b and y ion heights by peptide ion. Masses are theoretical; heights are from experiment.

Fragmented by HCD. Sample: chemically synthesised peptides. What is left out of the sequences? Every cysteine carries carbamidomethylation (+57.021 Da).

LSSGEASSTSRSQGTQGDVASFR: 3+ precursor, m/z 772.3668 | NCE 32
productMz:175.12; rel_int:6; annotation:y1 / productMz:201.12; rel_int:17; annotation:b2 /
productMz:480.26; rel_int:5; annotation:y4 / productMz:579.32; rel_int:24; annotation:y5 /
productMz:694.35; rel_int:4; annotation:y6 / productMz:704.85; rel_int:3; annotation:y13^2 /
productMz:719.32; rel_int:3; annotation:b8 / productMz:748.37; rel_int:8; annotation:y14^2 /
productMz:751.37; rel_int:16; annotation:y7 / productMz:798.89; rel_int:19; annotation:y15^2 /
productMz:842.41; rel_int:48; annotation:y16^2 / productMz:879.43; rel_int:6; annotation:y8 /
productMz:885.92; rel_int:92; annotation:y17^2 / productMz:921.44; rel_int:100; annotation:y18^2 /
productMz:985.96; rel_int:21; annotation:y19^2 / productMz:1014.47; rel_int:46; annotation:y20^2 /
productMz:1037.50; rel_int:5; annotation:y10 / productMz:1057.99; rel_int:67; annotation:y21^2 /
productMz:1101.50; rel_int:51; annotation:y22^2 / productMz:1252.59; rel_int:4; annotation:y12

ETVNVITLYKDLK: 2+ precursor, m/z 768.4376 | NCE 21
productMz:147.11; rel_int:19; annotation:y1 / productMz:231.10; rel_int:9; annotation:b2 /
productMz:260.20; rel_int:100; annotation:y2 / productMz:330.17; rel_int:7; annotation:b3 /
productMz:375.22; rel_int:20; annotation:y3 / productMz:444.21; rel_int:14; annotation:b4 /
productMz:503.32; rel_int:13; annotation:y4 / productMz:543.28; rel_int:45; annotation:b5 /
productMz:603.86; rel_int:21; annotation:y10^2 / productMz:653.39; rel_int:32; annotation:y11^2 /
productMz:656.36; rel_int:12; annotation:b6 / productMz:666.38; rel_int:22; annotation:y5 /
productMz:703.92; rel_int:17; annotation:y12^2 / productMz:779.47; rel_int:15; annotation:y6 /
productMz:870.49; rel_int:8; annotation:b8 / productMz:880.51; rel_int:55; annotation:y7 /
productMz:993.60; rel_int:85; annotation:y8 / productMz:1092.67; rel_int:17; annotation:y9 /
productMz:1206.71; rel_int:23; annotation:y10 / productMz:1276.68; rel_int:68; annotation:b11 /
productMz:1389.76; rel_int:9; annotation:b12

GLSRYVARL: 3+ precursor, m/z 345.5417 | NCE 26
productMz:132.10; rel_int:1; annotation:y1 / productMz:171.11; rel_int:2; annotation:b2 /
productMz:207.63; rel_int:1; annotation:b4^2 / productMz:229.66; rel_int:1; annotation:y4^2 /
productMz:288.20; rel_int:1; annotation:y2 / productMz:289.16; rel_int:1; annotation:b5^2 /
productMz:359.24; rel_int:7; annotation:y3 / productMz:389.24; rel_int:2; annotation:y6^2 /
productMz:414.25; rel_int:1; annotation:b4 / productMz:432.76; rel_int:100; annotation:y7^2 /
productMz:452.26; rel_int:1; annotation:b8^2 / productMz:458.31; rel_int:3; annotation:y4 /
productMz:489.30; rel_int:2; annotation:y8^2 / productMz:577.31; rel_int:2; annotation:b5 /
productMz:621.37; rel_int:4; annotation:y5

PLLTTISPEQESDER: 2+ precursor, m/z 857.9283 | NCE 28
productMz:175.12; rel_int:7; annotation:y1 / productMz:211.14; rel_int:71; annotation:b2 /
productMz:304.16; rel_int:20; annotation:y2 / productMz:324.23; rel_int:36; annotation:b3 /
productMz:425.28; rel_int:20; annotation:b4 / productMz:495.21; rel_int:2; annotation:y8^2 /
productMz:506.22; rel_int:5; annotation:y4 / productMz:526.32; rel_int:17; annotation:b5 /
productMz:635.26; rel_int:3; annotation:y5 / productMz:639.41; rel_int:9; annotation:b6 /
productMz:726.44; rel_int:7; annotation:b7 / productMz:752.86; rel_int:4; annotation:y13^2 /
productMz:763.32; rel_int:6; annotation:y6 / productMz:892.36; rel_int:3; annotation:y7 /
productMz:989.42; rel_int:65; annotation:y8 / productMz:1076.45; rel_int:100; annotation:y9 /
productMz:1189.53; rel_int:36; annotation:y10 / productMz:1290.58; rel_int:35; annotation:y11 /
productMz:1391.63; rel_int:42; annotation:y12 / productMz:1504.71; rel_int:17; annotation:y13 /
productMz:1617.80; rel_int:3; annotation:y14

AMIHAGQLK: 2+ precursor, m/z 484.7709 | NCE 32
productMz:147.11; rel_int:70; annotation:y1 / productMz:203.08; rel_int:64; annotation:b2 /
productMz:260.20; rel_int:36; annotation:y2 / productMz:316.17; rel_int:6; annotation:b3 /
productMz:327.19; rel_int:100; annotation:y6^2 / productMz:383.73; rel_int:52; annotation:y7^2 /
productMz:388.26; rel_int:4; annotation:y3 / productMz:445.28; rel_int:39; annotation:y4 /
productMz:449.25; rel_int:21; annotation:y8^2 / productMz:453.23; rel_int:24; annotation:b4 /
productMz:516.31; rel_int:74; annotation:y5 / productMz:524.26; rel_int:20; annotation:b5 /
productMz:581.29; rel_int:9; annotation:b6 / productMz:653.37; rel_int:97; annotation:y6 /
productMz:709.35; rel_int:47; annotation:b7 / productMz:766.46; rel_int:42; annotation:y7 /
productMz:822.43; rel_int:9; annotation:b8

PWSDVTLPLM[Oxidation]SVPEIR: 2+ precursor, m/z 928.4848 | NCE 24
productMz:175.12; rel_int:5; annotation:y1 / productMz:284.14; rel_int:30; annotation:b2 /
productMz:288.20; rel_int:4; annotation:y2 / productMz:371.17; rel_int:8; annotation:b3 /
productMz:486.20; rel_int:26; annotation:b4 / productMz:514.30; rel_int:36; annotation:y4 /
productMz:529.29; rel_int:36; annotation:y9^2 / productMz:585.27; rel_int:28; annotation:b5 /
productMz:686.31; rel_int:15; annotation:b6 / productMz:700.40; rel_int:5; annotation:y6 /
productMz:799.40; rel_int:36; annotation:b7 / productMz:1057.57; rel_int:100; annotation:y9 /
productMz:1170.66; rel_int:21; annotation:y10 / productMz:1271.70; rel_int:27; annotation:y11 /
productMz:1370.77; rel_int:6; annotation:y12 / productMz:1572.83; rel_int:10; annotation:y14

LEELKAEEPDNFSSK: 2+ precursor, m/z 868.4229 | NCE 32
productMz:147.11; rel_int:9; annotation:y1 / productMz:234.14; rel_int:18; annotation:y2 /
productMz:243.13; rel_int:74; annotation:b2 / productMz:321.18; rel_int:25; annotation:y3 /
productMz:372.18; rel_int:100; annotation:b3 / productMz:468.25; rel_int:13; annotation:y4 /
productMz:485.26; rel_int:21; annotation:b4 / productMz:577.78; rel_int:2; annotation:b10^2 /
productMz:582.29; rel_int:24; annotation:y5 / productMz:613.36; rel_int:5; annotation:b5 /
productMz:626.30; rel_int:25; annotation:y11^2 / productMz:634.80; rel_int:2; annotation:b11^2 /
productMz:682.84; rel_int:17; annotation:y12^2 / productMz:684.39; rel_int:21; annotation:b6 /
productMz:697.32; rel_int:4; annotation:y6 / productMz:708.34; rel_int:2; annotation:b12^2 /
productMz:747.36; rel_int:12; annotation:y13^2 / productMz:794.37; rel_int:73; annotation:y7 /
productMz:795.37; rel_int:18; annotation:b14^2 / productMz:811.88; rel_int:8; annotation:y14^2 /
productMz:813.44; rel_int:13; annotation:b7 / productMz:923.41; rel_int:24; annotation:y8 /
productMz:942.48; rel_int:20; annotation:b8 / productMz:1052.45; rel_int:35; annotation:y9 /
productMz:1123.49; rel_int:85; annotation:y10 / productMz:1154.56; rel_int:5; annotation:b10 /
productMz:1251.59; rel_int:34; annotation:y11 / productMz:1268.60; rel_int:4; annotation:b11 /
productMz:1364.67; rel_int:7; annotation:y12 / productMz:1415.67; rel_int:2; annotation:b12 /
productMz:1493.71; rel_int:4; annotation:y13 / productMz:1502.70; rel_int:2; annotation:b13 /
productMz:1622.75; rel_int:1; annotation:y14

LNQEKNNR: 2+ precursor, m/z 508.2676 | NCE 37
productMz:175.12; rel_int:100; annotation:y1 / productMz:228.13; rel_int:8; annotation:b2 /
productMz:289.16; rel_int:11; annotation:y2 / productMz:403.20; rel_int:32; annotation:y3 /
productMz:451.73; rel_int:19; annotation:y7^2 / productMz:531.30; rel_int:46; annotation:y4 /
productMz:660.34; rel_int:54; annotation:y5 / productMz:788.40; rel_int:37; annotation:y6 /
productMz:902.44; rel_int:9; annotation:y7